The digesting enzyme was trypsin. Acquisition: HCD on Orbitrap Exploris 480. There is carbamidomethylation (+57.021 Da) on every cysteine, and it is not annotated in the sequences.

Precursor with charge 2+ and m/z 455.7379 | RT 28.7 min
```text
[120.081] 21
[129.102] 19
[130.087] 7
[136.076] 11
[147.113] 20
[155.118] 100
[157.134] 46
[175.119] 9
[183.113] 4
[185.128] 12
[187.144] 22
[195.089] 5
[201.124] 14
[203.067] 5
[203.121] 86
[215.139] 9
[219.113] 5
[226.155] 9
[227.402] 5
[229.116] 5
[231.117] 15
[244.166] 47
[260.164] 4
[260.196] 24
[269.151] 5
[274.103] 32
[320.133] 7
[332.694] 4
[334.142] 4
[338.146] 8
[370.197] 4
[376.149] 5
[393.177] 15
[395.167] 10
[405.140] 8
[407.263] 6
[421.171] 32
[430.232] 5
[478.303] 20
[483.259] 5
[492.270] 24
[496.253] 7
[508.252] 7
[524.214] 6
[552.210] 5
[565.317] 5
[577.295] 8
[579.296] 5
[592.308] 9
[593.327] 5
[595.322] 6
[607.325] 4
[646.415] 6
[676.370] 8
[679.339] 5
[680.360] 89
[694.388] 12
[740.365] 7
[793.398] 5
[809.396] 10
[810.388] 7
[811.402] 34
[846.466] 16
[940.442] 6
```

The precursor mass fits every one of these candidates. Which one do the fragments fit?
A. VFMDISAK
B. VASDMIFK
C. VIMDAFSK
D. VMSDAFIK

(D)
Matched b and y ions: 2 for A, 4 for B, 2 for C and 8 for D.

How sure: very strong
Fragment annotation:
  680.360 y6+
  203.121 a2+
  811.402 y7+
  421.171 SDAF internal
  274.103 SDA internal
  260.196 y2+
  120.081 F immonium
  478.303 y4+
  147.113 y1+
  129.102 y1-H2O+
  231.117 b2+
  130.087 y1-NH3+
  407.263 y3+
  793.398 y7-H2O+
  593.327 y5+
Likely also present: ALAEHGIVFGEPK, 3+, precursor 456.58. Ions: b2+ 185.128, y2+ 244.166, y4+ 430.232, y5+ 577.295, y6+ 676.370, y8+ 846.466